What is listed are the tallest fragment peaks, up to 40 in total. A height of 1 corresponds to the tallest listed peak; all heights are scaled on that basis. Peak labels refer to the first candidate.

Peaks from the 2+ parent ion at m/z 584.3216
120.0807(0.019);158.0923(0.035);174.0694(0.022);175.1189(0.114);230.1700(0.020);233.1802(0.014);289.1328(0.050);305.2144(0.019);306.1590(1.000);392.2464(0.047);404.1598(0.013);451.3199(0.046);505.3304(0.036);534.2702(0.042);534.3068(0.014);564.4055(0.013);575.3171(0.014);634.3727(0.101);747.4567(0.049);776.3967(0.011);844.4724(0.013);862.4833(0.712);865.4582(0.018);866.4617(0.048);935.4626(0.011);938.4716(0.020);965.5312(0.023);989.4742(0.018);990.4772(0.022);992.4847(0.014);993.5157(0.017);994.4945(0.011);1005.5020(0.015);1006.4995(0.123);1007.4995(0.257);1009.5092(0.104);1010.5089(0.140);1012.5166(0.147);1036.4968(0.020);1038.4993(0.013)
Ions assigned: 175.1189 is y1, 306.1590 is y2, 534.2702 is y4, 776.3967 is y6, 392.2464 is b1, 505.3304 is b2, 634.3727 is b3, 747.4567 is b4, 862.4833 is b5, 993.5157 is b6, 158.0923 is y1-NH3, 289.1328 is y2-NH3, 404.1598 is y3-NH3, 844.4724 is b5-H2O, 965.5312 is a6, 575.3171 is prec-H2O^2, 305.2144 is whole tag
Suggested sequence: [TMTpro]-SIELDMR [95%]
Molecular formula: C43[13C]7H87N11[15N]2O16S
Matched intensity: 67%
Stretches of unproven order: none

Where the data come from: Organism: Mus musculus. Conditions of this sample: extract: streptavidin-enriched biotinylated proteins; fraction: fraction 3. Proteolysis: trypsin. The spectra were recorded with HCD fragmentation.